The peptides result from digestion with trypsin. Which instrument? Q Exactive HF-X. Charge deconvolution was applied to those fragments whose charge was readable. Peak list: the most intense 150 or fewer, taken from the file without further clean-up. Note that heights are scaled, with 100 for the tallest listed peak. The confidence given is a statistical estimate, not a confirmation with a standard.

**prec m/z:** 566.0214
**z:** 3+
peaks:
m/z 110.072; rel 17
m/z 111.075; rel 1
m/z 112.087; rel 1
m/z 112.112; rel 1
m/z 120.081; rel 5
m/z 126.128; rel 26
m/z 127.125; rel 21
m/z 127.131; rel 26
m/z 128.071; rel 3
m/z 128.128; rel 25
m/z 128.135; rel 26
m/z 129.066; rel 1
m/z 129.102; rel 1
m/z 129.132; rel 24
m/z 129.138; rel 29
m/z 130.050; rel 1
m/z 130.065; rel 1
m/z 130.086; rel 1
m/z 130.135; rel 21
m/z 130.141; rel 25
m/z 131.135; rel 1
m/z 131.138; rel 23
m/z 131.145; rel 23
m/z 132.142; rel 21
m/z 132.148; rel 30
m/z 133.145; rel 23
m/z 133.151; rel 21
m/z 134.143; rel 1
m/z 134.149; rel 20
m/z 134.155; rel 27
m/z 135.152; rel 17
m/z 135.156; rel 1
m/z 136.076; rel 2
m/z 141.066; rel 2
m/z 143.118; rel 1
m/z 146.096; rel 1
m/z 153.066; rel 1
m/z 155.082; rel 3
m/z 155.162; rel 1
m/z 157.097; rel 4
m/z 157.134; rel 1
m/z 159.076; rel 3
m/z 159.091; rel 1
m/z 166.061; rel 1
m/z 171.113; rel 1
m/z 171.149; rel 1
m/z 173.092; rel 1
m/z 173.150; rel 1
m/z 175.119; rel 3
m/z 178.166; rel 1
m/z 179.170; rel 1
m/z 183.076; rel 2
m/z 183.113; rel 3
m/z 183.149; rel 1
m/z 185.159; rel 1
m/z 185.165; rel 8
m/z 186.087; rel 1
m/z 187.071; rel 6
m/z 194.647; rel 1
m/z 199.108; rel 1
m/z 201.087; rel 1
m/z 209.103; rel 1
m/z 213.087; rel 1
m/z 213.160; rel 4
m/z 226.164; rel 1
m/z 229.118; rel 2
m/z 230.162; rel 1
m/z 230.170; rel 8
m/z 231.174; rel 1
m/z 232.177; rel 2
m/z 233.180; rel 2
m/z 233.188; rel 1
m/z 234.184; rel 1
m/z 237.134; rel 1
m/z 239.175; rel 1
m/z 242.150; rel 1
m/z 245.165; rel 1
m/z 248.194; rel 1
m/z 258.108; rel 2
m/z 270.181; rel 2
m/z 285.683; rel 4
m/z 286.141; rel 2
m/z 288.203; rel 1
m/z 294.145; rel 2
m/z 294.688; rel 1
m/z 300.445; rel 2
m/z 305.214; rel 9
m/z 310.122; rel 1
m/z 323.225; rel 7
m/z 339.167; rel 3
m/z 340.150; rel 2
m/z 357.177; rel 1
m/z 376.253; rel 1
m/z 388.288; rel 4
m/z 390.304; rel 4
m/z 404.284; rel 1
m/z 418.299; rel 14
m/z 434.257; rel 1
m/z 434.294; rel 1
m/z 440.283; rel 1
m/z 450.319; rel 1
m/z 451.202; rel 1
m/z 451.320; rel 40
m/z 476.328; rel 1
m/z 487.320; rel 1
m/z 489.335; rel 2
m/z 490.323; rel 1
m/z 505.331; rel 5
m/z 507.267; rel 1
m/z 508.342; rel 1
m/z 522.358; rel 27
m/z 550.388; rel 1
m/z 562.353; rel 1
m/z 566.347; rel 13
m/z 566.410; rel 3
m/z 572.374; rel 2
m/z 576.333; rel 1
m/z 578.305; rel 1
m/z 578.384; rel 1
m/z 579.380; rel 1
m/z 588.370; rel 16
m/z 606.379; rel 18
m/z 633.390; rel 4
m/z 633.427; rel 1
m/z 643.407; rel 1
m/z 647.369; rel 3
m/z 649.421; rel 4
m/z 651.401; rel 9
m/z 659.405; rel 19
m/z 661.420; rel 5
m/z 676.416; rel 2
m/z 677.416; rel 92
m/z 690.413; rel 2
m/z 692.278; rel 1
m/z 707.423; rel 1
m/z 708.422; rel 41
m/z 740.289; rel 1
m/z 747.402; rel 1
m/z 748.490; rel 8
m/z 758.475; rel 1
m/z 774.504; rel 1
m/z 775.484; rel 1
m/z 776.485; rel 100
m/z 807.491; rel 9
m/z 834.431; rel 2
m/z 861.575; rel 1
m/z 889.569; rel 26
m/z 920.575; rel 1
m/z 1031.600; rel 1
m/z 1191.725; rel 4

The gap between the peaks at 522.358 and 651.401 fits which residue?
Spacing 129.043 -> glutamate (E), residue mass 129.043.

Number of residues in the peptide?
11 amino acid residues.

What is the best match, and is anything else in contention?
(+304.21)-LSTAVLVGEAK(+304.21), firm

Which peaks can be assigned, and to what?
y1: 451.320
y1^2+: 226.164
y2: 522.358
y3: 651.401
y4: 708.422
y5: 807.491
y6: 920.575
y9: 1191.725
b1: 418.299
b2: 505.331
b3: 606.379
b4: 677.416
b5: 776.485
b6: 889.569
y1-NH3: 434.294
y3-H2O: 633.390
y4-H2O: 690.413
b2-H2O: 487.320
b3-H2O: 588.370
b4-H2O: 659.405
b5-H2O: 758.475
a1: 390.304
a3: 578.384
a4: 649.421
a5: 748.490
a6: 861.575
int(VG-CO): 129.102
int(AV-CO): 143.118
int(TA-H2O): 155.082
int(VG): 157.097
int(GE-CO): 159.076
int(AV): 171.113
int(TA): 173.092
int(EA-H2O): 183.076
int(VL-CO): 185.165
int(GE): 187.071
int(EA): 201.087
int(VL): 213.160
int(GEA): 258.108
int(LVG): 270.181
int(VGE): 286.141
int(VGEA): 357.177
cleaved tag: 305.214
reporter: 126.128
reporter: 127.125
reporter: 127.131
reporter: 128.128
reporter: 128.135
reporter: 129.132
reporter: 129.138
reporter: 130.135
reporter: 130.141
reporter: 131.135
reporter: 131.138
reporter: 131.145
reporter: 132.142
reporter: 132.148
reporter: 133.145
reporter: 133.151
reporter: 134.143
reporter: 134.149
reporter: 134.155
reporter: 135.152
reporter: 135.156

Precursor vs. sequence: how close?
Using the theoretical m/z of 566.0215, one obtains an error of -0.2 ppm.

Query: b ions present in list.
b1, b2, b3, b4, b5 and b6.

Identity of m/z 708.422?
m/z 708.422 represents y4, namely the last 4 residues (GEAK), charge 1+.

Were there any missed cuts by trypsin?
There are none.